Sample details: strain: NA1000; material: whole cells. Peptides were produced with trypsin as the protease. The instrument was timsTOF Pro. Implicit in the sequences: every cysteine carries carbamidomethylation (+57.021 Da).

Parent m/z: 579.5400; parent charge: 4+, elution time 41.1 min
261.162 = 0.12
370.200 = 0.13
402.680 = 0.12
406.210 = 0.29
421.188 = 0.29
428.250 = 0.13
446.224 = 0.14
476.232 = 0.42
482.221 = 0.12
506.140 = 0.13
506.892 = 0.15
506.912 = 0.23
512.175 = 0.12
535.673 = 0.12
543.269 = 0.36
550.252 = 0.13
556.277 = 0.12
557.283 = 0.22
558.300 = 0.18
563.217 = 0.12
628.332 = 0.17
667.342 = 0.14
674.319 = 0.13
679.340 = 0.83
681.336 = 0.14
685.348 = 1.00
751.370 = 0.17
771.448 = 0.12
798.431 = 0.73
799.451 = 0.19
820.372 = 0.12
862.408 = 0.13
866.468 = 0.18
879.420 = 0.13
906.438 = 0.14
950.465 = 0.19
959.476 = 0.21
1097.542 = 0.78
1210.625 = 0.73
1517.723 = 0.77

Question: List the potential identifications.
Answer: KALDEAGICFLFAQAHHGAMK 99%

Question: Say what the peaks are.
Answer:
  685.35 b7
  679.34 y12++
  1097.54 y10
  1517.72 y13
  798.43 b8
  1210.63 y11
  543.27 y5
  421.19 int(ICF)
  406.21 y4
  557.28 b5
  950.47 y9
  628.33 b6
  751.37 y7
  667.34 b7-H2O
  862.41 y8-NH3
  428.25 b4
  879.42 y8
  261.16 int(FL)

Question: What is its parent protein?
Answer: Anthranilate phosphoribosyltransferase (trpD, B8GWP8), residues 142 to 162.

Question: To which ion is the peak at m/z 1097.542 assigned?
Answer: The signal at m/z 1097.542 is annotated y10: the last 10 residues (FAQAHHGAMK), charge 1+.

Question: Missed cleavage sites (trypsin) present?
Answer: Yes: after K1 (1 in all).